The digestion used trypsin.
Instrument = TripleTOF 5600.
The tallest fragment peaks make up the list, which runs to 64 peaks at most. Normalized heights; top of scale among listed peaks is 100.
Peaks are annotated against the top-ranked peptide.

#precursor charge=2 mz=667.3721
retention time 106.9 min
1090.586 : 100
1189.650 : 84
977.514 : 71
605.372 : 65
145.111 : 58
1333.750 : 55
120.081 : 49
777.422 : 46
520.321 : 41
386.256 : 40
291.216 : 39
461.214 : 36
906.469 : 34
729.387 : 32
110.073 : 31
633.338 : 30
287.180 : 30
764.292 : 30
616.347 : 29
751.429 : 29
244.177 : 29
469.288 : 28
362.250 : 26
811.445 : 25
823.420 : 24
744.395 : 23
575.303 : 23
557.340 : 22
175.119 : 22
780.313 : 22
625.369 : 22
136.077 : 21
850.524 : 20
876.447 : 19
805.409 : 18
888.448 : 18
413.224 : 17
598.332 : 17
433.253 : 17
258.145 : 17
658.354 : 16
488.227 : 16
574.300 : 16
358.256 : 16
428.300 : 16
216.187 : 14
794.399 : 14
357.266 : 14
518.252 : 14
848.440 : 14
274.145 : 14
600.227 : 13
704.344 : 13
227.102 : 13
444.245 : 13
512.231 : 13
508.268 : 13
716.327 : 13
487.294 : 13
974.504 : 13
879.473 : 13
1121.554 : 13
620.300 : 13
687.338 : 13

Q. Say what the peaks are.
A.
175.119 → y1
605.372 → y5
777.422 → y7
906.469 → y8
977.514 → y9
1090.586 → y10
244.177 → b1
357.266 → b2
428.300 → b3
557.340 → b4
729.387 → b6
876.447 → b7
888.448 → y8-H2O
216.187 → a1
1333.750 → precursor
120.081 → imm. F

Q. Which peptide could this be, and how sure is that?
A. (itraq4)-VLAEGDFLAVR
ID confidence: very high
Other candidates: none in contention

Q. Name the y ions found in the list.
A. y1, y5, y7, y8, y9 and y10.

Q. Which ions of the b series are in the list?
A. b1, b2, b3, b4, b6 and b7.